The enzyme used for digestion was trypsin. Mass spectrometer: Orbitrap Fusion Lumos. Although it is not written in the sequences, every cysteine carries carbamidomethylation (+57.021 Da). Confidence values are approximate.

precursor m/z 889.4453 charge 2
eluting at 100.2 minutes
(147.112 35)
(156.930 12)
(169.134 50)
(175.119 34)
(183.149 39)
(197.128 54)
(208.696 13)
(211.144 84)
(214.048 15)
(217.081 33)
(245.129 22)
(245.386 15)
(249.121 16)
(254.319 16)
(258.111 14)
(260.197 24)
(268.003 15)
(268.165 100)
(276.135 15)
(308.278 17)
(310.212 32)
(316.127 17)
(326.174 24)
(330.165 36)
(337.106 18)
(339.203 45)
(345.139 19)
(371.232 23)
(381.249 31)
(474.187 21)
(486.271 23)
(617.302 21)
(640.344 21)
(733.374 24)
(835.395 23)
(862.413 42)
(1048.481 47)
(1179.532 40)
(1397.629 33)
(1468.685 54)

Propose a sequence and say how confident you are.
LPVAAFMWETNEEIK
Assignment confidence: 0.99
Other candidates: -

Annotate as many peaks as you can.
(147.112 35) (y1)
(156.930 12) (n/a)
(169.134 50) (internal-PV-CO)
(175.119 34) (n/a)
(183.149 39) (a2)
(197.128 54) (internal-PV)
(208.696 13) (n/a)
(211.144 84) (b2)
(214.048 15) (n/a)
(217.081 33) (n/a)
(245.129 22) (n/a)
(245.386 15) (n/a)
(249.121 16) (n/a)
(254.319 16) (n/a)
(258.111 14) (n/a)
(260.197 24) (y2)
(268.003 15) (n/a)
(268.165 100) (internal-PVA)
(276.135 15) (n/a)
(308.278 17) (n/a)
(310.212 32) (b3)
(316.127 17) (internal-WE)
(326.174 24) (n/a)
(330.165 36) (n/a)
(337.106 18) (n/a)
(339.203 45) (internal-PVAA)
(345.139 19) (internal-ETN)
(371.232 23) (y3-H2O)
(381.249 31) (b4)
(474.187 21) (n/a)
(486.271 23) (internal-PVAAF)
(617.302 21) (n/a)
(640.344 21) (n/a)
(733.374 24) (y6)
(835.395 23) (n/a)
(862.413 42) (y7)
(1048.481 47) (y8)
(1179.532 40) (y9)
(1397.629 33) (y11)
(1468.685 54) (y12)

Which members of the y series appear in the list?
y1, y2, y6, y7, y8, y9, y11 and y12.

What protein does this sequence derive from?
glutathione transferase (g.20811, A0A1B6FVC9, Cuerna arida), residues 44 to 58.